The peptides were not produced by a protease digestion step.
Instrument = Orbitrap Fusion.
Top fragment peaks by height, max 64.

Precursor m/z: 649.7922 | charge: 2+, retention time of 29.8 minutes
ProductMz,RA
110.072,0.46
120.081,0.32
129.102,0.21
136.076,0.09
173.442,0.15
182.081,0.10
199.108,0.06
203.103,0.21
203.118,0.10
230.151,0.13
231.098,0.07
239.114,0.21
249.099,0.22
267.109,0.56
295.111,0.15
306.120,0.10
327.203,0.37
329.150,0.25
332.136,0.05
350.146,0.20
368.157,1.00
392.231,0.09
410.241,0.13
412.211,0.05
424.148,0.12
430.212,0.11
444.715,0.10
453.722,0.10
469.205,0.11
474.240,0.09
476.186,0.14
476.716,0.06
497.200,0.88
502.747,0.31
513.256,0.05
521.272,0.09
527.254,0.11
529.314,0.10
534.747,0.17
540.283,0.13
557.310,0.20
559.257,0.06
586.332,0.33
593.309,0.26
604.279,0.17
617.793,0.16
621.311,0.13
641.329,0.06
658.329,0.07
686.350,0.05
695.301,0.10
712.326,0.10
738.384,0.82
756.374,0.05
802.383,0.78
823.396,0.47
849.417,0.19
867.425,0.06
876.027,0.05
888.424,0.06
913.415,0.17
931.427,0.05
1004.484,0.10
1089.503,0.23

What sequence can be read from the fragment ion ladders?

The precursor m/z of 649.7922 at charge 2+ translates to a neutral mass of 1297.570 Da.

y-ion series, C-terminus onward, starting at 19.018 (water plus a proton):
y1 182.081: +163.063 = Y
y2 329.150: +147.069 = F
y3 476.186: +147.036 = M(+15.99)
y4 604.279: +128.093 = K
y6 802.383: +198.104 = tentatively P + T, order unknown
y7 931.427: +129.044 = E
Subtracting the last y ion from MH+: 367.15 = a gap, left open

From a start of one proton (1.007), the b ions read from the N-terminal end:
b2 231.098: +230.091 = tentatively E + T, or M + V, order unknown
b3 368.157: +137.059 = H
b4 497.200: +129.043 = E
b6 695.301: +198.101 = tentatively P + T, order unknown
b7 823.396: +128.095 = K
From the last b ion to the whole peptide (MH+, less water): 457.17 = a gap, left open

Partial sequence: <230.091>HE<198.101>KM(+15.99)FY.

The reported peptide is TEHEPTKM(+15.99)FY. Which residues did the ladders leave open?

- TE: calculated 230.090, observed 230.091
- PT: calculated 198.100, observed 198.101
Its calculated mass is 1297.565 Da, and the precursor gives 1297.570.

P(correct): 0.99
Interpreted peaks: 110.072 -> imm(H), 120.081 -> imm(F), 136.076 -> imm(Y), 182.081 -> y1, 199.108 -> PT internal, 203.103 -> a2, 230.151 -> TK internal, 231.098 -> b2, 239.114 -> EH-CO internal, 249.099 -> EH-H2O internal, 267.109 -> EH internal, 295.111 -> M(+15.99)F internal, 327.203 -> PTK internal, 329.150 -> y2, 350.146 -> b3-H2O, 368.157 -> b3, 469.205 -> a4, 474.240 -> PTKM(+15.99) internal, 476.186 -> y3, 476.716 -> b8-H2O++, 497.200 -> b4, 502.747 -> y8-CH4SO++, 534.747 -> y8++, 540.283 -> y4-CH4SO, 559.257 -> b9++, 604.279 -> y4, 617.793 -> prec-CH4SO++, 621.311 -> PTKM(+15.99)F internal, 641.329 -> y5-CH4SO, 695.301 -> b6, 738.384 -> y6-CH4SO, 802.383 -> y6, 823.396 -> b7, 867.425 -> y7-CH4SO, 913.415 -> y7-H2O, 931.427 -> y7, 1004.484 -> y8-CH4SO